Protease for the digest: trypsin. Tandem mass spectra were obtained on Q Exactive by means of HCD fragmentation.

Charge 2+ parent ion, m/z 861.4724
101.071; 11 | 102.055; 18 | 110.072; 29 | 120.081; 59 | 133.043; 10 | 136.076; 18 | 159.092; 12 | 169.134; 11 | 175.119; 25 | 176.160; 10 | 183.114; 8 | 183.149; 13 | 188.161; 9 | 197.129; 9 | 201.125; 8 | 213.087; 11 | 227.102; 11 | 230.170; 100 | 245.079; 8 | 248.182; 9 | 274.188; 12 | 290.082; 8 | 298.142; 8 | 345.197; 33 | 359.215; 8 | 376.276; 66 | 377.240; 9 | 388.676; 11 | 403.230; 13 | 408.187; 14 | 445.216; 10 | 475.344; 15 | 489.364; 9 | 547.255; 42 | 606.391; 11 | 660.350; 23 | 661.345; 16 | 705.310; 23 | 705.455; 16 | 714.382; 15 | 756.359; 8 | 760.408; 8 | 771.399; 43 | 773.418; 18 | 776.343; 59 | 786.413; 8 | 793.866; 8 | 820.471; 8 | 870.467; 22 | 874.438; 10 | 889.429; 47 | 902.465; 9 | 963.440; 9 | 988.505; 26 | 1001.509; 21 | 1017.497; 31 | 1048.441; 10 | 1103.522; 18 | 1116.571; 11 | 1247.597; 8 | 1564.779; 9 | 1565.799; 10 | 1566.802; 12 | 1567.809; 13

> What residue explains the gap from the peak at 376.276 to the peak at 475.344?
A difference of 99.068 is observed; it matches valine (V), residue mass 99.068.

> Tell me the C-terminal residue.
It is lysine (K).

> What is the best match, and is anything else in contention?
[TMT6plex]-DSDIIEDVMVK[TMT6plex] - 0.99

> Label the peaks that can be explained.
230.170 tag ion, 376.276 y1, 547.255 b3, 345.197 b1, 1017.497 b7, 660.350 b4, 773.418 b5, 102.055 imm E, 705.455 y4, 475.344 y2, 1116.571 b8, 606.391 y3, 902.465 b6, 820.471 y5, 1247.597 b9